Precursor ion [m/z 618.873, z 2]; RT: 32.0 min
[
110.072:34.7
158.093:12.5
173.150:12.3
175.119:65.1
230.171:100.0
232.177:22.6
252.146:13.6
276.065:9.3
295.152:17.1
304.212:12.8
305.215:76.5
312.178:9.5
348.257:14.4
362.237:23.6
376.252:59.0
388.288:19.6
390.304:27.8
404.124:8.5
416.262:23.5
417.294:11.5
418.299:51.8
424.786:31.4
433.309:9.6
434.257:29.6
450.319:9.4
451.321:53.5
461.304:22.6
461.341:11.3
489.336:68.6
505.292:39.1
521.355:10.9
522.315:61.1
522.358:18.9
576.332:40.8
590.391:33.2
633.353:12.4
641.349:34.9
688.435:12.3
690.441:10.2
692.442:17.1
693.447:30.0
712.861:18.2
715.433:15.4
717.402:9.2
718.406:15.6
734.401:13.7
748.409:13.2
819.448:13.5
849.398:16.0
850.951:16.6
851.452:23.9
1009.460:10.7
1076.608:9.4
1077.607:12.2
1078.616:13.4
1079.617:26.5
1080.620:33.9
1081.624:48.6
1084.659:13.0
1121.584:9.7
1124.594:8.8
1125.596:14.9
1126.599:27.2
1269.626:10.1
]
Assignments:
175.119  y1
312.178  y2
522.315  y4
748.409  y6
819.448  y7
418.299  b1
489.336  b2
715.433  b4
158.093  y1-NH3
295.152  y2-NH3
505.292  y4-NH3
633.353  y5-H2O
390.304  a1
461.341  a2
110.072  immonium H
305.215  tag ion
Likeliest peptide: [TMTpro]-IAPEPLHR - 95%
PTMs: a TMTpro tag on the N-terminus
Neutral mass: 1235.731 Da
Order taken from the database: P3-E4, P5-L6

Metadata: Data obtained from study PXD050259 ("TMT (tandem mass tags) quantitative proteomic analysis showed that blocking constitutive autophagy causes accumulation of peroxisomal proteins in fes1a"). The sample material stems from Arabidopsis thaliana. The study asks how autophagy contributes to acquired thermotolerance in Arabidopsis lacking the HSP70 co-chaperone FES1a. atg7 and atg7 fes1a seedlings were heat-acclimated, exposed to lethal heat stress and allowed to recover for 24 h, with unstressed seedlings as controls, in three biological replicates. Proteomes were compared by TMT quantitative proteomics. Digestion enzyme: trypsin. Instrument: Q Exactive HF, HCD.